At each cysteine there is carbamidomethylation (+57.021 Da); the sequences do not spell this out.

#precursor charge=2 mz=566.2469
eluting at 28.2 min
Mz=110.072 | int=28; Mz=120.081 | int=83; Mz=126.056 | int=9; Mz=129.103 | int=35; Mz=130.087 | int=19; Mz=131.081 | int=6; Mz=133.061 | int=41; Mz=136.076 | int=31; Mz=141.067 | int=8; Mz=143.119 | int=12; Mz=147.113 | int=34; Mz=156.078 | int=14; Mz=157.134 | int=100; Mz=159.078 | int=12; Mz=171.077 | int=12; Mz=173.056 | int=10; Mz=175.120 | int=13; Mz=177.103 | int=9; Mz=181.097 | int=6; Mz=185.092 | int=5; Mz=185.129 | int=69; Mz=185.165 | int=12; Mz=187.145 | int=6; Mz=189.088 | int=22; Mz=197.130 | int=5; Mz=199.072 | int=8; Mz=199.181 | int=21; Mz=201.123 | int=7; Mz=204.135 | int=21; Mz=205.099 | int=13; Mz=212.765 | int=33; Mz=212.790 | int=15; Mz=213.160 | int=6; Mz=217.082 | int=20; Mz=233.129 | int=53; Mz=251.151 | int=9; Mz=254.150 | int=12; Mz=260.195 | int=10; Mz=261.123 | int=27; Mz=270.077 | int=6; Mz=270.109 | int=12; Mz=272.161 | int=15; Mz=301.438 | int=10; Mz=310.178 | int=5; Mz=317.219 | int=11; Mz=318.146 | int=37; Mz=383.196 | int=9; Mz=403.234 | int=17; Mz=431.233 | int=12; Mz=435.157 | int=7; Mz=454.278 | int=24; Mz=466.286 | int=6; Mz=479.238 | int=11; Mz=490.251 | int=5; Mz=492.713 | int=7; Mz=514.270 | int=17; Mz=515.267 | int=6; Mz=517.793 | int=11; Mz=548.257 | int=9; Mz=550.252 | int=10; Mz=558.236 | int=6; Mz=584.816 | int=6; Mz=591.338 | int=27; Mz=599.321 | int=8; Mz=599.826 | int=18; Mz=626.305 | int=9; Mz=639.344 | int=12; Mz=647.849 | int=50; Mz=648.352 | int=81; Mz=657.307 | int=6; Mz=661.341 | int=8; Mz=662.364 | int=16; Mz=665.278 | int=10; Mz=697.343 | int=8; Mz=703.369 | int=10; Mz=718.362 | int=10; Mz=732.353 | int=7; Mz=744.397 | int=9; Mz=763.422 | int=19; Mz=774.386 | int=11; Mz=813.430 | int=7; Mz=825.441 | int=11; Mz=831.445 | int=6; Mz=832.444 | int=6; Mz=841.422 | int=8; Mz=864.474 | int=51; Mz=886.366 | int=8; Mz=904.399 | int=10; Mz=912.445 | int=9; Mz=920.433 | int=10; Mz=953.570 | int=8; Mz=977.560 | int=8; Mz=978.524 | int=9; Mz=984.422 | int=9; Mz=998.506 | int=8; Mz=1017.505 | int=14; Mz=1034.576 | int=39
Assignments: 156.078: y1, 479.238: y4, 626.305: y5, 697.343: y6, 984.422: y9, 492.713: y9 2+, 205.099: b2, 435.157: b4, 177.103: a2, 110.072: immonium H, 120.081: immonium F
Peptide matches:
- FGDDAFSHVH - 75%
Precursor neutral mass: 1130.479 Da

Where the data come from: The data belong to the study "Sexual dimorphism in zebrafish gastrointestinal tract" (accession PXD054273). The sample material stems from Danio rerio. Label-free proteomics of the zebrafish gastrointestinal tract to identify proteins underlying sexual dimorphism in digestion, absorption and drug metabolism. Recorded for this sample: material: gastrointestinal tract. Peptides were generated by digestion with trypsin. Precursors were fragmented using HCD; instrument: Q Exactive HF.